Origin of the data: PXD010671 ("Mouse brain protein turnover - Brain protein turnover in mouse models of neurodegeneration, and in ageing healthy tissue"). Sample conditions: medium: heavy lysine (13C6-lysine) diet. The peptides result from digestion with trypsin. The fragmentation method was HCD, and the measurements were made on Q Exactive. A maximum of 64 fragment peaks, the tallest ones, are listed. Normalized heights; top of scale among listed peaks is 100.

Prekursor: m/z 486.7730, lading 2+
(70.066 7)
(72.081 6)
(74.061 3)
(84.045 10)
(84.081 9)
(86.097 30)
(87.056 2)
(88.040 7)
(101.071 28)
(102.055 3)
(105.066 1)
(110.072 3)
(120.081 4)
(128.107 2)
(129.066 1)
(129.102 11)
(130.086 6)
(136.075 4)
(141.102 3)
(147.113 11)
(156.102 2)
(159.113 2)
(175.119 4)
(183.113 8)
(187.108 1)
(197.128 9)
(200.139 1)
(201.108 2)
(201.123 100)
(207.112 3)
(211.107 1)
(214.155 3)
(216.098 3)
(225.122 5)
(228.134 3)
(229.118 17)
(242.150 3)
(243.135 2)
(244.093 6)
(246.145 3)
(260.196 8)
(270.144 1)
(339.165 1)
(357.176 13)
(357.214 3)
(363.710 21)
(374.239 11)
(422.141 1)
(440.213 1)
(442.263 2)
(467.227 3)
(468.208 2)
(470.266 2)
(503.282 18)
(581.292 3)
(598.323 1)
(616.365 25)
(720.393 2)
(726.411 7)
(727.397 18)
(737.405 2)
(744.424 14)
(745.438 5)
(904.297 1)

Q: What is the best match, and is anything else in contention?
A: DLQIENLK (0.99)

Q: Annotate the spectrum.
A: 84.045 E-H2O immonium; 84.081 K-NH3 immonium; 86.097 L/I immonium; 87.056 N immonium; 88.040 a1; 101.071 Q immonium; 102.055 E immonium; 129.102 y1-H2O; 130.086 y1-NH3; 147.113 y1; 200.139 internal NL-CO; 201.123 a2; 211.107 b2-H2O; 214.155 internal LQ-CO; 216.098 internal EN-CO; 225.122 internal IE-H2O; 228.134 internal NL; 229.118 b2; 242.150 internal LQ; 243.135 internal IE; 244.093 internal EN; 260.196 y2; 339.165 b3-H2O; 357.176 b3; 357.214 y3-NH3; 363.710 y6-H2O²⁺; 374.239 y3; 503.282 y4; 581.292 b5-H2O; 616.365 y5; 726.411 y6-H2O; 727.397 y6-NH3; 744.424 y6

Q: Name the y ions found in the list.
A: y1, y2, y3, y4, y5 and y6.

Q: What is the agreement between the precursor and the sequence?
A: Error in ppm: +2.8 (calculated m/z 486.7717).